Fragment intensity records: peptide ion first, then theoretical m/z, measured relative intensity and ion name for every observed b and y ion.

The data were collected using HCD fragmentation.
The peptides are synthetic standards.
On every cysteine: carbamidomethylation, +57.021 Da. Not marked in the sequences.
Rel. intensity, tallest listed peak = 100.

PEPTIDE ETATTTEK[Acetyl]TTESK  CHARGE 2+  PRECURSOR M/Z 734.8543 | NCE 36
  147.1128 = 15 [y1]
  231.0975 = 38 [b2]
  234.1448 = 68 [y2]
  302.1347 = 9 [b3]
  363.1874 = 19 [y3]
  403.1823 = 7 [b4]
  464.2351 = 51 [y4]
  483.2429 = 5 [y8++]
  503.2404 = 6 [b9++]
  565.2828 = 75 [y5]
  735.3883 = 65 [y6]
  864.4309 = 64 [y7]
  965.4786 = 100 [y8]
  1066.5262 = 72 [y9]
  1167.5740 = 45 [y10]
  1238.6111 = 23 [y11]

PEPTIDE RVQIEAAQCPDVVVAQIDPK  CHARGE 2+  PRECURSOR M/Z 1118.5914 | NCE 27
  244.1656 = 100 [y2]
  359.1925 = 8 [y3]
  671.3723 = 8 [y6]
  684.3405 = 4 [b12++]
  733.8746 = 8 [b13++]
  768.4363 = 4 [b7]
  770.4407 = 4 [y7]
  783.4089 = 4 [b14++]
  818.9274 = 4 [b15++]
  896.4948 = 4 [b8]
  997.0122 = 12 [b18++]
  1056.5255 = 8 [b9]
  1268.6052 = 8 [b11]
  1466.7421 = 4 [b13]
  1565.8104 = 4 [b14]
  1877.9902 = 4 [b17]
  1993.0171 = 35 [b18]

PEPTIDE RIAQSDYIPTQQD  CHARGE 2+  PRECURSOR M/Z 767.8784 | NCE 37
  134.0448 = 9 [y1]
  262.1034 = 20 [y2]
  270.1924 = 1 [b2]
  341.2296 = 2 [b3]
  390.1619 = 6 [y3]
  469.2881 = 4 [b4]
  491.2096 = 4 [y4]
  556.3202 = 3 [b5]
  588.2624 = 29 [y5]
  671.3471 = 100 [b6]
  701.3464 = 2 [y6]
  834.4105 = 76 [b7]
  947.4945 = 72 [b8]
  1145.5950 = 7 [b10]
  1273.6536 = 9 [b11]

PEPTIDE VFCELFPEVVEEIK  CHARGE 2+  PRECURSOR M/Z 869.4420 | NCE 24
  147.1128 = 4 [y1]
  247.1441 = 14 [b2]
  260.1969 = 4 [y2]
  389.2395 = 3 [y3]
  407.1747 = 22 [b3]
  518.2820 = 8 [y4]
  536.2173 = 23 [b4]
  617.3505 = 7 [y5]
  649.3014 = 29 [b5]
  716.4189 = 3 [y6]
  746.3736 = 18 [y12++]
  796.3698 = 19 [b6]
  819.9078 = 2 [y13++]
  845.4615 = 2 [y7]
  942.5142 = 100 [y8]
  1089.5826 = 53 [y9]
  1202.6667 = 18 [y10]
  1331.7094 = 13 [y11]
  1491.7400 = 8 [y12]